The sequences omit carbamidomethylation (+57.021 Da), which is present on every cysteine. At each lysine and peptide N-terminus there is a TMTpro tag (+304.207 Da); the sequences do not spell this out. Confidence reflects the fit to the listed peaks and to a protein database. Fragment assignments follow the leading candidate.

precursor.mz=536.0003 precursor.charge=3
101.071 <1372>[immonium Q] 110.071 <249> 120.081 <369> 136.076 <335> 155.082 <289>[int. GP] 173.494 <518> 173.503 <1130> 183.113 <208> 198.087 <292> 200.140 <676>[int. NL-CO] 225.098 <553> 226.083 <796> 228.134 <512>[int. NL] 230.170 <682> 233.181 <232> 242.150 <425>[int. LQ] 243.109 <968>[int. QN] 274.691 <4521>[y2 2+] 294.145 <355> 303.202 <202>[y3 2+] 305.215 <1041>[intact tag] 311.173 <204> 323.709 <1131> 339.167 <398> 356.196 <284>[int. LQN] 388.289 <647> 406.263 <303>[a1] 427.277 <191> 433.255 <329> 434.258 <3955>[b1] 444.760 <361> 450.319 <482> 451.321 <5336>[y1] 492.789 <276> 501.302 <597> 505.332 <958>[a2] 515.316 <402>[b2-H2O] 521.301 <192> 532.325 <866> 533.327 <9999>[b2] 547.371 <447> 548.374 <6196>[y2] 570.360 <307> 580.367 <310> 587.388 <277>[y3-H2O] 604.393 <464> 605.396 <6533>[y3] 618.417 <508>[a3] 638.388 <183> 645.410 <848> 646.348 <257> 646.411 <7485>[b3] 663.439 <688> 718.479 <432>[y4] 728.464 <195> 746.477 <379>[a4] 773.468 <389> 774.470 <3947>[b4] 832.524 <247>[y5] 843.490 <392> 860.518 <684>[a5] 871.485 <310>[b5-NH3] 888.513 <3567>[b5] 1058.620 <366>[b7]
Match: EVLQNLGPK
Confidence: 99%
Modifications: only the fixed ones | Calculated monoisotopic mass: 1604.9747 Da | Precursor error: +2.7 ppm | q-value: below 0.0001 | Protein: Dihydropyrimidinase-like 3 (Dpysl3, E9PWE8) | Residues: 116-124 | Organism: Mus musculus | Neutral mass: 1604.979 Da

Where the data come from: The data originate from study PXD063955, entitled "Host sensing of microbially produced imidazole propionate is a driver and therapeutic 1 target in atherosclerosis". In terms of species, the sample is from Mus musculus. Proteins were digested with trypsin. Precursors were fragmented using HCD; instrument: Orbitrap Fusion.